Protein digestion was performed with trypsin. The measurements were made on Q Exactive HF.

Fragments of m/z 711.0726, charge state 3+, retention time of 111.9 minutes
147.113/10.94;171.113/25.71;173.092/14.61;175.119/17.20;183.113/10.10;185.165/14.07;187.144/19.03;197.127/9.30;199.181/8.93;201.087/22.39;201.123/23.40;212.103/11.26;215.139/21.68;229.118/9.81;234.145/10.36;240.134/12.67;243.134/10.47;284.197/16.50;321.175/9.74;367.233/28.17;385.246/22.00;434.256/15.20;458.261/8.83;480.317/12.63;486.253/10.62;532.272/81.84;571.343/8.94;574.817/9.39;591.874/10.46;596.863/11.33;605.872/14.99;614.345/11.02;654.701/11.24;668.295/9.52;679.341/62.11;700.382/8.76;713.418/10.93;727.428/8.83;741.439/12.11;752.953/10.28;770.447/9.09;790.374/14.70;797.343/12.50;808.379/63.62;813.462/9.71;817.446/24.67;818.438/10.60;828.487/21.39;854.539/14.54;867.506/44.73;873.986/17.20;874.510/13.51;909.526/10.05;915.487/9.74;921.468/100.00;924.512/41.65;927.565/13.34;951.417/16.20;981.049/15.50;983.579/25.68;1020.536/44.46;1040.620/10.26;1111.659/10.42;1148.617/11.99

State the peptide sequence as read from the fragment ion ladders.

The precursor at m/z 711.0726, charge 3+, has a neutral mass of 2130.196 Da.

Take water plus a proton (19.018) as the start and read the y series from the C-terminus:
y1 147.113: +128.095 = K
y2 234.145: +87.032 = S
y3 321.175: +87.030 = S
y5 532.272: +211.097 = a gap that may be N + P (this step gives no order)
y6 679.341: +147.069 = F
y7 808.379: +129.038 = E
y8 921.468: +113.089 = L/I
y9 1020.536: +99.068 = V
y10 1148.617: +128.081 = K
Step from the final y ion to the whole peptide (MH+): 982.59 = a gap of unknown composition

b series, read from the N-terminus, beginning at a proton (1.007):
b2 171.113: +170.106 = a gap that may be A + V, or G + L/I (this step gives no order)
b3 284.197: +113.084 = L/I
b4 385.246: +101.049 = T
b ion 741.439: +356.193 = a gap of unknown composition
b ion 854.539: +113.100 = L/I
b ion 983.579: +129.040 = E
b ion 1111.659: +128.080 = K

From these steps alone: (170.106 Da)LT(356.193 Da)LEKVLEF(211.097 Da)SSK. L = Leu or Ile.

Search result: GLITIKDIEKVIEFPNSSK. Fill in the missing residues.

- GL: calculated 170.106, observed 170.106
- IKD: calculated 356.206, observed 356.193
- PN: calculated 211.096, observed 211.097
Calculated mass 2130.194 Da; observed 2130.196 Da.

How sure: 99%
Explained peaks:
147.113,y(1)
171.113,b(2)
187.144,int IT-CO
197.127,int IT-H2O
201.123,int DI-CO
212.103,int PN
215.139,int IT
229.118,int DI
234.145,y(2)
243.134,int IE
284.197,b(3)
321.175,y(3)
367.233,b(4)-H2O
385.246,b(4)
458.261,int TIKD
480.317,b(5)-H2O
486.253,int KDIE
532.272,y(5)
574.817,y(10) 2+
596.863,b(11)-H2O 2+
605.872,b(11) 2+
679.341,y(6)
741.439,b(7)
790.374,y(7)-H2O
808.379,y(7)
817.446,y(14) 2+
854.539,b(8)
873.986,y(15) 2+
921.468,y(8)
924.512,y(16) 2+
981.049,y(17) 2+
983.579,b(9)
1020.536,y(9)
1111.659,b(10)
1148.617,y(10)